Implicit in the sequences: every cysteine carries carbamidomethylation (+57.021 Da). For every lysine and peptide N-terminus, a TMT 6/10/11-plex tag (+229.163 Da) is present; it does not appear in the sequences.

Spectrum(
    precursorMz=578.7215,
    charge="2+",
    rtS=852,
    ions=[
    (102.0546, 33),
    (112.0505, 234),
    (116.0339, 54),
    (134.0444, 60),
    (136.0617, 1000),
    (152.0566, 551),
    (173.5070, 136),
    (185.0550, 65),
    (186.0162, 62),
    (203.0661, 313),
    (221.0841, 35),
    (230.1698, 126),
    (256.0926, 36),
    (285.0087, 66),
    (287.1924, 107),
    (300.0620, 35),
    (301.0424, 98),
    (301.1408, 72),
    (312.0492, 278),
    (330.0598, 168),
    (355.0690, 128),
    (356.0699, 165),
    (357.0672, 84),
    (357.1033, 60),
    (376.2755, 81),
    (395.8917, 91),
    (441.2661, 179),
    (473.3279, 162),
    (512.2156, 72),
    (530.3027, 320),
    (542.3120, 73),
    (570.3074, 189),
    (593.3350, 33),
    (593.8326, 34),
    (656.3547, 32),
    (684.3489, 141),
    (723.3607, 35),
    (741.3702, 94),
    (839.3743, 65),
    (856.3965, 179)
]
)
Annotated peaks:
m/z 186.0162: y1 +S[Phospho]
m/z 301.0424: y2 +D
m/z 287.1924: b1 +G
m/z 441.2661: b3 +PG
m/z 570.3074: b4 +E
m/z 684.3489: b5 +N
m/z 741.3702: b6 +G
m/z 856.3965: b7 +D
m/z 203.0661: y2-H3PO4
m/z 723.3607: b6-H2O
m/z 839.3743: b7-NH3
m/z 542.3120: a4
m/z 656.3547: a5
m/z 102.0546: Imm-E
m/z 230.1698: cleaved tag
ID: GPGENGDDS[Phospho] (99%)
Mass error: +0.0 ppm | Taxon: Homo sapiens | Observed mass: 1155.428 Da | Residues the ladder does not order: P2-G3

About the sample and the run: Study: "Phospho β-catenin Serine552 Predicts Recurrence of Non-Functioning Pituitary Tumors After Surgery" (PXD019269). Sample: Homo sapiens. Conditions of this sample: material: pituitary tumour tissue; clinical group: non-functioning pituitary tumour; extract: TiO2 phosphopeptide enrichment; tmt channels: non-invasive/non-recurrent (126), invasive (127, 129), recurrent (130); fraction: bRPLC fraction 9. The protease used was trypsin. The fragmentation method was HCD, and the measurements were made on LTQ Orbitrap.